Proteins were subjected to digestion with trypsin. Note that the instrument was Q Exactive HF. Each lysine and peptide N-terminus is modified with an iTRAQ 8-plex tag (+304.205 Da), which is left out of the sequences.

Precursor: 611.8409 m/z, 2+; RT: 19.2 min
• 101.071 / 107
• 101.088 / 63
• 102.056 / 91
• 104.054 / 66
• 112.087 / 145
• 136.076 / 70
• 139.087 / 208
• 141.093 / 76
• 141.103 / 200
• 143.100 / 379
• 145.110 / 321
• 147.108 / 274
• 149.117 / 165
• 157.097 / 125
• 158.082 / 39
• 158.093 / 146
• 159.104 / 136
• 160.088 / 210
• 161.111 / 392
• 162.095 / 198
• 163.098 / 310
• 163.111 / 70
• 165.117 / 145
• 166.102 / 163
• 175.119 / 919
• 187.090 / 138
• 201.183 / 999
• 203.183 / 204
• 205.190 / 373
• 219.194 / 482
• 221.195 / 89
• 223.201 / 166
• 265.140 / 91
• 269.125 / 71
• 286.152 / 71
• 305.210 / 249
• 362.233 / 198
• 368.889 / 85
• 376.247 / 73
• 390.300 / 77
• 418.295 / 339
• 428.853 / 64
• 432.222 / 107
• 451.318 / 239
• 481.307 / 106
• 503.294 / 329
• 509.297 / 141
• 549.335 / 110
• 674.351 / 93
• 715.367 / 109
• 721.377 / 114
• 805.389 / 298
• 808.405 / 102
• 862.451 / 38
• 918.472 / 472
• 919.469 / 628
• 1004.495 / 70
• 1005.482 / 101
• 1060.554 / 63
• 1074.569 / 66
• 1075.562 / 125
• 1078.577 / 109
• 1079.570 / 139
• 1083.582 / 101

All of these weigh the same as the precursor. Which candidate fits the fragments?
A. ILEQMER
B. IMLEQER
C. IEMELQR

B
A count of matched b and y ions gives 3 for A, 6 for B and 3 for C.

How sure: high
Assignments: immonium Q = 101.07; immonium E = 102.06; immonium M = 104.05; immonium R-NH3 = 112.09; y(1)-NH3 = 158.09; y(1) = 175.12; y(2)-H2O = 286.15; intact tag = 305.21; a(1) = 390.30; b(1) = 418.30; y(3) = 432.22; b(2) = 549.34; y(5) = 674.35; y(6) = 805.39